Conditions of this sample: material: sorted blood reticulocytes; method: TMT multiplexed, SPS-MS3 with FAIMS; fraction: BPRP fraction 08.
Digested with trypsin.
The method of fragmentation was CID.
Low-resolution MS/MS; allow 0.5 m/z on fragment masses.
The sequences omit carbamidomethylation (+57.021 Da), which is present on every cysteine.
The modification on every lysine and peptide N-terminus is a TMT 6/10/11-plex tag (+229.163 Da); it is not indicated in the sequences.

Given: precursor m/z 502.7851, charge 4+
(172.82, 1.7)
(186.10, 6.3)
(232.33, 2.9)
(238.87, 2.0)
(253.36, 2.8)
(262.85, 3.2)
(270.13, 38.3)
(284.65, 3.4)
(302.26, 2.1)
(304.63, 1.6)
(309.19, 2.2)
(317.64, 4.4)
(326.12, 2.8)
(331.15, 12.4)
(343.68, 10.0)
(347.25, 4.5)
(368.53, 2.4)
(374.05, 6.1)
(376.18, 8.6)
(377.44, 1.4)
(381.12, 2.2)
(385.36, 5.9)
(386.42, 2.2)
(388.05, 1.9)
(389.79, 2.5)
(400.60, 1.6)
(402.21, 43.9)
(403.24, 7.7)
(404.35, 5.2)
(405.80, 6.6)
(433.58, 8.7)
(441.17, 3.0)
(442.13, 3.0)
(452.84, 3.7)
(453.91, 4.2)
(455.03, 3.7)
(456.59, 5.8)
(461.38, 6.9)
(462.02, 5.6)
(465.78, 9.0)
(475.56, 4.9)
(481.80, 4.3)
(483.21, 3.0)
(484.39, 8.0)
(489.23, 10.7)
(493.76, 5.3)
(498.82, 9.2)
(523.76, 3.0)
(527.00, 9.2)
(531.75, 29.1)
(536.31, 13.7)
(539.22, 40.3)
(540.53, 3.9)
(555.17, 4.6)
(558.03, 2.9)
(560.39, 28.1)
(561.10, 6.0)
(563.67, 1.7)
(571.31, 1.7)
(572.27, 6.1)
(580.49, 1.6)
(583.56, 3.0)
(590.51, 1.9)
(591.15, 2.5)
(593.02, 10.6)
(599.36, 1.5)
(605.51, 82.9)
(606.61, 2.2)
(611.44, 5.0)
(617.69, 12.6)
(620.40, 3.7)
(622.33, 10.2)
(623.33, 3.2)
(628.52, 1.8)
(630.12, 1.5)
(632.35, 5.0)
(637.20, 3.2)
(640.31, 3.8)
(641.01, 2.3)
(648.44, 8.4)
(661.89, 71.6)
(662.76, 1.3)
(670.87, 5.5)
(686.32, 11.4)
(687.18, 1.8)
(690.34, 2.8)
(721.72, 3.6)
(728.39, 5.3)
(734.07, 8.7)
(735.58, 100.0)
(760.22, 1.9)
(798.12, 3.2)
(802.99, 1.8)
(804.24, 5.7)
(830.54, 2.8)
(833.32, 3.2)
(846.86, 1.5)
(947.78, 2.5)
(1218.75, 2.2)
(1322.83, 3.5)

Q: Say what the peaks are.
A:
331.15  y3
402.21  y4
539.22  y5
270.13  y5^2
686.32  y6
343.68  y6^2
531.75  b5^2
605.51  b6^2
1322.83  b7
661.89  b7^2
735.58  b8^2
536.31  b9^3
593.02  b11^3
403.24  y4+i
687.18  y6+i

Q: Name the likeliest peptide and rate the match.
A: NKTEMFLFHAVGR
Conf.: high, 99%

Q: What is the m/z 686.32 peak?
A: Identity of m/z 686.32: y6 - the last 6 residues (FHAVGR), charge 1+.

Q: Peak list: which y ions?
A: y3, y4, y5 and y6.

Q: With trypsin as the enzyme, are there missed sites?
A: No cut occurred after K2, so the count is 1.